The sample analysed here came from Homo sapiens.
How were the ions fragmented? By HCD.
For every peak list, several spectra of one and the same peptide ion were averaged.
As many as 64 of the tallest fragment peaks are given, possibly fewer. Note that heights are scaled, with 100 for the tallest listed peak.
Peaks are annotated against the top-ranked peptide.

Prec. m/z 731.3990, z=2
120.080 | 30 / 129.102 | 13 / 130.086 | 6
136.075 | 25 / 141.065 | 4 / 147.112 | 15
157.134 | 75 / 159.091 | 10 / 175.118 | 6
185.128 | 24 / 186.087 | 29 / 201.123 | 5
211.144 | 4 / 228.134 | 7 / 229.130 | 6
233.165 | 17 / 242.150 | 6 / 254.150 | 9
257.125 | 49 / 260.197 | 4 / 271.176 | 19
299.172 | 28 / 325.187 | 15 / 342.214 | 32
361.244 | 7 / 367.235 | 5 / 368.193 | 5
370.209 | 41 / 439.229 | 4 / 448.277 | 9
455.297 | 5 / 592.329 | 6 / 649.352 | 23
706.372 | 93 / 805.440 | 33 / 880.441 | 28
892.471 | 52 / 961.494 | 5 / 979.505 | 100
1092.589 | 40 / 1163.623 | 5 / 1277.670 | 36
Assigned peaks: 147.112 is y1 +K; 260.197 is y2 +I; 361.244 is y3 +T; 448.277 is y4 +S; 592.329 is y6 +GS; 649.352 is y7 +G; 706.372 is y8 +G; 805.440 is y9 +V; 892.471 is y10 +S; 979.505 is y11 +S; 1092.589 is y12 +L; 1163.623 is y13 +A; 1277.670 is y15 +GG; 185.128 is b2 +AI; 242.150 is b3 +G; 299.172 is b4 +G; 370.209 is b5 +A; 129.102 is y1-18; 130.086 is y1-17; 961.494 is y11-18; 157.134 is a2; 271.176 is a4; 342.214 is a5; 186.087 is int. GGA; 201.123 is int. LS; 228.134 is int. IGG
ID: AIGGALSSVGGGSSTIK - 0.99
Calculated mass: 1460.7835 Da; Residues the ladder does not order: A1-I2, G12-S13